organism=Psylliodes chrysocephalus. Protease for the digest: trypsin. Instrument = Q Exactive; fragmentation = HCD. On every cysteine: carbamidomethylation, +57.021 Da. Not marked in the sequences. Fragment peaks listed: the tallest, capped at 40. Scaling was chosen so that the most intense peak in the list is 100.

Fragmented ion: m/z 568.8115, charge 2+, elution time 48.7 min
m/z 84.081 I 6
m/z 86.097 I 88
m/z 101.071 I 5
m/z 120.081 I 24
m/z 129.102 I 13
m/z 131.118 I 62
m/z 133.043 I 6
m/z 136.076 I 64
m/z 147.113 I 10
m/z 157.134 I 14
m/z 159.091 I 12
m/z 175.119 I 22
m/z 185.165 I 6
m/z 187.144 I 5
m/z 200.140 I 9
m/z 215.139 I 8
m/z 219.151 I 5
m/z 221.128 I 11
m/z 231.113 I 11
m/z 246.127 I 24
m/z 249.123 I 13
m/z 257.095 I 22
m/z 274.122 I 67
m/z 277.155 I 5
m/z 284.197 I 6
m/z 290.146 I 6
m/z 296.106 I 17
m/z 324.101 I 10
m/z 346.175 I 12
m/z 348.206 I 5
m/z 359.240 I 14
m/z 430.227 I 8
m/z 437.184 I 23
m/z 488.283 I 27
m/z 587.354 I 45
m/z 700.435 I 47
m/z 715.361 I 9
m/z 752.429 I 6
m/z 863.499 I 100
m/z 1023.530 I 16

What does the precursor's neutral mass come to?
Neutral mass: 1135.608 Da; formula: (m/z − 1.00728) × 2.

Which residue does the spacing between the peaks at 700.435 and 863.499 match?
The two peaks differ by 163.064; this matches tyrosine (Y), residue mass 163.063.

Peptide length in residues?
Peptide length = 9 residues.

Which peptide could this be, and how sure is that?
LCYLVEALR
Probability: 99%
Also possible: none in contention

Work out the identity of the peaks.
imm L/I	86.10
imm C(cam)	133.04
imm Y	136.08
y(1)	175.12
a(2)	246.13
b(2)	274.12
int. YL	277.16
int. CY-CO	296.11
int. CY	324.10
y(3)	359.24
b(3)	437.18
y(4)	488.28
y(5)	587.35
y(6)	700.44
y(7)	863.50
y(8)	1023.53

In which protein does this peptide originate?
Calponin-homology (CH) domain-containing protein (PSYICH_LOCUS5388, A0A9P0GB89), residues 67 to 75.

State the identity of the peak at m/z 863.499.
m/z 863.499 corresponds to y(7), i.e. the last 7 residues (YLVEALR), charge 1+.